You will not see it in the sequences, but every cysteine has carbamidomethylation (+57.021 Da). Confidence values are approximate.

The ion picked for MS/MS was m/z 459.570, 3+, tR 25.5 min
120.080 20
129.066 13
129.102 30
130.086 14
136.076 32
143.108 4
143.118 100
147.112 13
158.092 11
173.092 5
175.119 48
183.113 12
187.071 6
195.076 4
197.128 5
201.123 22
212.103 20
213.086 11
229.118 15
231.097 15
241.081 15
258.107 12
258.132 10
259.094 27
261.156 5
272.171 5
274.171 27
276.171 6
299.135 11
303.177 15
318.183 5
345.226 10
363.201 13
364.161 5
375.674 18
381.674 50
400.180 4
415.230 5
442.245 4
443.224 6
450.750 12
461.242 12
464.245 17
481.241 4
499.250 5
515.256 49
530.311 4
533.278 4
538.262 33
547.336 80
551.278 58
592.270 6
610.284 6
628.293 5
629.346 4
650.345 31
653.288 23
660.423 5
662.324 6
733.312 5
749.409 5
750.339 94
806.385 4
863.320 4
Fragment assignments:
y1-17: 158.092
y1: 175.119
a2: 201.123
b2: 229.118
int(PNS): 299.135
y3: 363.201
int(PNST): 400.180
y4: 464.245
int(PNSTV): 499.250
y5: 551.278
b6-18: 610.284
b6: 628.293
y6: 650.345
y7: 749.409
What it could be:
- VEPNSTVVSTSTR [0.99]
Mods: none | Calculated monoisotopic mass: 1375.6943 Da | Bonds covered: 7 of 12 | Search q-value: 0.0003 | Residues the ladder does not order: V1-E2, P3-T6, S11-T12

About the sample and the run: Proteolytic enzyme: trypsin. Note that the data were acquired on Q Exactive Plus with HCD fragmentation.